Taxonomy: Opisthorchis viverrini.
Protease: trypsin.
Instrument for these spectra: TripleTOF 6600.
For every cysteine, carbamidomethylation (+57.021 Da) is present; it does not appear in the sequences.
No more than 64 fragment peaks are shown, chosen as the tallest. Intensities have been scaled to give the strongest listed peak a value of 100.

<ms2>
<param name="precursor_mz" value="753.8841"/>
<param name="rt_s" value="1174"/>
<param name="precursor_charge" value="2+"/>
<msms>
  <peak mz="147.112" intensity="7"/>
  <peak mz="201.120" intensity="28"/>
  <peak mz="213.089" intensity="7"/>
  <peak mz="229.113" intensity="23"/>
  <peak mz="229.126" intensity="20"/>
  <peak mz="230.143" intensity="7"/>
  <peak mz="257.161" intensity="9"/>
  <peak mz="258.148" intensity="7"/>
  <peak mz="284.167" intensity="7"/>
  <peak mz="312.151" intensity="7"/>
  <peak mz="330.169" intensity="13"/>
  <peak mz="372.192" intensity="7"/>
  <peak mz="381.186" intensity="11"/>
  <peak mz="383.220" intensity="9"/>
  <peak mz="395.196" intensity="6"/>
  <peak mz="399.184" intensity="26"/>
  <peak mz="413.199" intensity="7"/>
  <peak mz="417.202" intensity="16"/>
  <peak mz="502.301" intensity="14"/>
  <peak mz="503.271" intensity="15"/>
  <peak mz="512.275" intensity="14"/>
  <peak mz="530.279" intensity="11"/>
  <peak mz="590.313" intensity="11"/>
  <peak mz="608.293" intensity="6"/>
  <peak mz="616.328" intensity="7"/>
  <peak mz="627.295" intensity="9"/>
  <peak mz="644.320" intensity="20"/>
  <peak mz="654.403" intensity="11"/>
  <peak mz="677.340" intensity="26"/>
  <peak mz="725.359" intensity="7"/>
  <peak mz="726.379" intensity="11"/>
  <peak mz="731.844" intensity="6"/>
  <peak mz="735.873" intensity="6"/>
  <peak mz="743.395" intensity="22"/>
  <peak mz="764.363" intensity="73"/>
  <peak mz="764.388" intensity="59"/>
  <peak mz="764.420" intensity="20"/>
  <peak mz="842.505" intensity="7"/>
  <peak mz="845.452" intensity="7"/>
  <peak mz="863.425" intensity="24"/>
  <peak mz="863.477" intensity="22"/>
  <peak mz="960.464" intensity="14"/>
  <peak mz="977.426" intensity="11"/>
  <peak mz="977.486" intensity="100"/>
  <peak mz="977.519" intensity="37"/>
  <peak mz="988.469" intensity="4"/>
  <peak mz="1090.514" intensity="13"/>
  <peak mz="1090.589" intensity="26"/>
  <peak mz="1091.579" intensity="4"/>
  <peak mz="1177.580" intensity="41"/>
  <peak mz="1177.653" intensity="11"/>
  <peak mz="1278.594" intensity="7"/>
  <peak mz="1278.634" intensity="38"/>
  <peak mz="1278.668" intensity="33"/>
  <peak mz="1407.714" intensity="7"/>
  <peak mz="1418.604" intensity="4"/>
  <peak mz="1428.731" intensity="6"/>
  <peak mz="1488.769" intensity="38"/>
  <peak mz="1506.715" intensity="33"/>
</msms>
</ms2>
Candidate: VETSINVSSSDIQK (confident, 99%)
Mods: none
Molecular formula: C62H107N17O26
Theoretical neutral mass: 1505.7573 Da
Mass error: -2.4 ppm
Explained intensity: 47%
Bond coverage: 10 of 13
Source protein: Ig-like domain-containing protein (T265_15248, A0A075A002)
Protein positions: 299-312
Protein's organism: Opisthorchis viverrini
Observed mass: 1505.754 Da
Order not shown by the fragments: S10-Q13
Peak assignments: 147.11 -> y1, 201.12 -> a2, 257.16 -> y2-H2O, 258.15 -> y2-NH3, 312.15 -> b3-H2O, 330.17 -> b3, 399.18 -> b4-H2O, 417.20 -> b4, 512.28 -> b5-H2O, 530.28 -> b5, 590.31 -> y5, 616.33 -> a6, 627.30 -> b6-NH3, 644.32 -> b6, 677.34 -> y6, 726.38 -> b7-NH3, 743.40 -> b7, 764.39 -> y7, 845.45 -> y8-H2O, 960.46 -> y9-NH3, 977.49 -> y9, 1090.59 -> y10, 1278.67 -> y12, 1407.71 -> y13